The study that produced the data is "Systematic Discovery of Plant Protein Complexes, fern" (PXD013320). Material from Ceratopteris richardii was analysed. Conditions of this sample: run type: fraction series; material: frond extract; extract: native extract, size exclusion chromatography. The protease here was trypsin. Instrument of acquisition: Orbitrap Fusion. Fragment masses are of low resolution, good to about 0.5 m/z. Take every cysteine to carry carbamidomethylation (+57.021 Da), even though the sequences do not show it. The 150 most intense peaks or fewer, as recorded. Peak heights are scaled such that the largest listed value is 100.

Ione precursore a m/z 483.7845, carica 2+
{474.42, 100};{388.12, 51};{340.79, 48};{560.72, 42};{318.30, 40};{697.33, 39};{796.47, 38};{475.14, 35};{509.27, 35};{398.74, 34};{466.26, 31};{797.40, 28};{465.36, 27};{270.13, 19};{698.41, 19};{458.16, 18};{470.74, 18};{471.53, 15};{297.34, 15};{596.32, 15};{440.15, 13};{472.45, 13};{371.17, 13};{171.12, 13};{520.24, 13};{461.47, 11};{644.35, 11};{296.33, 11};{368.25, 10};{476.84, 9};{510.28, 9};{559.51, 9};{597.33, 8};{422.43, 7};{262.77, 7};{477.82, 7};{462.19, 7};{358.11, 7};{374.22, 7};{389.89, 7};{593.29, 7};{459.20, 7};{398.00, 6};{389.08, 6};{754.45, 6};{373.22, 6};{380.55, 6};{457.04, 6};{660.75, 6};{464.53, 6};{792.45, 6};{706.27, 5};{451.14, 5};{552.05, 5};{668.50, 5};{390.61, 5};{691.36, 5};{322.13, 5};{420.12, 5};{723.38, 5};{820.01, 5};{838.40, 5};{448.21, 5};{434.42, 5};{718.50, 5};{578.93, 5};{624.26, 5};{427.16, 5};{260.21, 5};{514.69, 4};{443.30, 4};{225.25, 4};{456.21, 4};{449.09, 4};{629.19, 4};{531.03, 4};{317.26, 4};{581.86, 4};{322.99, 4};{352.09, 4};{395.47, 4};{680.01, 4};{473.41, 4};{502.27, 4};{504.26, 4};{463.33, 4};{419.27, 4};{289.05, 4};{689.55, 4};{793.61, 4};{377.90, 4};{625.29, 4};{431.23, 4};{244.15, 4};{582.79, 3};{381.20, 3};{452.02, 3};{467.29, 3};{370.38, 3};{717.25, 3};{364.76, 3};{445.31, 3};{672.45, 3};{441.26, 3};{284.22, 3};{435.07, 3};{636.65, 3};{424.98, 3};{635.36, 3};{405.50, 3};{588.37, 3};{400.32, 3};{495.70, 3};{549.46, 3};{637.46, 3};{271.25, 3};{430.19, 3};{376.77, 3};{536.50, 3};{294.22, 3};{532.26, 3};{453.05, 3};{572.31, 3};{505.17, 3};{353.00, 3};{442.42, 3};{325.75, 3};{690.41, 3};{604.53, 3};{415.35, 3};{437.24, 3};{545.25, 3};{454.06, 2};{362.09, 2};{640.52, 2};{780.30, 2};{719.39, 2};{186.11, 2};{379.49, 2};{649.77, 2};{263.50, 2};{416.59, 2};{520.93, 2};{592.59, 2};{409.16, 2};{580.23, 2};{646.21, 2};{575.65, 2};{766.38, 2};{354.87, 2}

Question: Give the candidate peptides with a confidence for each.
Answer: AVVTSPPAPK
Chance of being right: 99%
Could also be: none found

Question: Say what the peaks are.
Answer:
* 244.15 = y2+ +PK
* 509.27 = y5+ +PPA
* 596.32 = y6+ +S
* 697.33 = y7+ +T
* 796.47 = y8+ +V
* 398.74 = y8++
* 171.12 = b2+ +AV
* 270.13 = b3+ +V
* 371.17 = b4+ +T
* 458.16 = b5+ +S
* 723.38 = b8+ +PPA
* 440.15 = b5-H2O+
* 474.42 = precursor-H2O++
* 441.26 = b5-H2O+ M+1
* 459.20 = b5+ M+1
* 510.28 = y5+ M+1
* 698.41 = y7+ M+1

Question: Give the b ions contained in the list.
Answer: b2, b3, b4, b5 and b8.